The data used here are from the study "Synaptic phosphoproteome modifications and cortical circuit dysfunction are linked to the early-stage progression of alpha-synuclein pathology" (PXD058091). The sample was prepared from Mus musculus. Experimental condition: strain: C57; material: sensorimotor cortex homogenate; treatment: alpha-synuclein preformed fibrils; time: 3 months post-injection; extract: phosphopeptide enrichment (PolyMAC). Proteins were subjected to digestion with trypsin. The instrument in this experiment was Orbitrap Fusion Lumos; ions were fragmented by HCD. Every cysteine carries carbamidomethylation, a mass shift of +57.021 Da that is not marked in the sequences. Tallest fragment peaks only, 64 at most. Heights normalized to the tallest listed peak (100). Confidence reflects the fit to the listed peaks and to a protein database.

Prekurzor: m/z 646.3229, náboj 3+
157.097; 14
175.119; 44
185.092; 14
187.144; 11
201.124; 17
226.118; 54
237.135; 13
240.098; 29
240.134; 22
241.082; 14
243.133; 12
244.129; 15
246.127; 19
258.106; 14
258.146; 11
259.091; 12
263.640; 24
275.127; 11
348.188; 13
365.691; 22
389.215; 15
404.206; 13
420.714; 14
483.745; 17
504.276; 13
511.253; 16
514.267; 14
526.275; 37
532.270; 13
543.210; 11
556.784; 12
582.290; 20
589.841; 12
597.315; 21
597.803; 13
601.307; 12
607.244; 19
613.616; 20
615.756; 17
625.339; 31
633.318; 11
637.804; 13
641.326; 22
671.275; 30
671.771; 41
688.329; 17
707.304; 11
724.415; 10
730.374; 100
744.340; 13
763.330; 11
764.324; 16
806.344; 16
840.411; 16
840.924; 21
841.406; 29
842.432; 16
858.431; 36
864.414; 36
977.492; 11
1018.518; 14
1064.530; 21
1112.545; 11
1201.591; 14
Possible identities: {"EQLEVHHSLGPQAYSNK": 0.99}
PTMs: none
Formula: C84H129N25O28
Intensity explained: 20%
Protein match: Dystonin (Dst, Q91ZU6)
Residues: 5014-5030
Order not shown by the fragments: E1-Q2, L3-H6, P11-Q12, S15-K17
Fragment matches:
157.097; 14 <n/a>
175.119; 44 <n/a>
185.092; 14 <n/a>
187.144; 11 <n/a>
201.124; 17 <n/a>
226.118; 54 <n/a>
237.135; 13 <n/a>
240.098; 29 <b2-H2O>
240.134; 22 <n/a>
241.082; 14 <b2-NH3>
243.133; 12 <n/a>
244.129; 15 <y2-NH3>
246.127; 19 <n/a>
258.106; 14 <b2>
258.146; 11 <n/a>
259.091; 12 <n/a>
263.640; 24 <n/a>
275.127; 11 <n/a>
348.188; 13 <y3>
365.691; 22 <n/a>
389.215; 15 <n/a>
404.206; 13 <y7++>
420.714; 14 <n/a>
483.745; 17 <n/a>
504.276; 13 <n/a>
511.253; 16 <y4>
514.267; 14 <n/a>
526.275; 37 <n/a>
532.270; 13 <n/a>
543.210; 11 <n/a>
556.784; 12 <b10-H2O++>
582.290; 20 <y5>
589.841; 12 <n/a>
597.315; 21 <n/a>
597.803; 13 <n/a>
601.307; 12 <y11++>
607.244; 19 <n/a>
613.616; 20 <n/a>
615.756; 17 <n/a>
625.339; 31 <n/a>
633.318; 11 <n/a>
637.804; 13 <n/a>
641.326; 22 <n/a>
671.275; 30 <n/a>
671.771; 41 <n/a>
688.329; 17 <n/a>
707.304; 11 <n/a>
724.415; 10 <n/a>
730.374; 100 <n/a>
744.340; 13 <n/a>
763.330; 11 <n/a>
764.324; 16 <n/a>
806.344; 16 <n/a>
840.411; 16 <n/a>
840.924; 21 <n/a>
841.406; 29 <n/a>
842.432; 16 <n/a>
858.431; 36 <n/a>
864.414; 36 <y8>
977.492; 11 <y9>
1018.518; 14 <n/a>
1064.530; 21 <y10>
1112.545; 11 <b10-H2O>
1201.591; 14 <y11>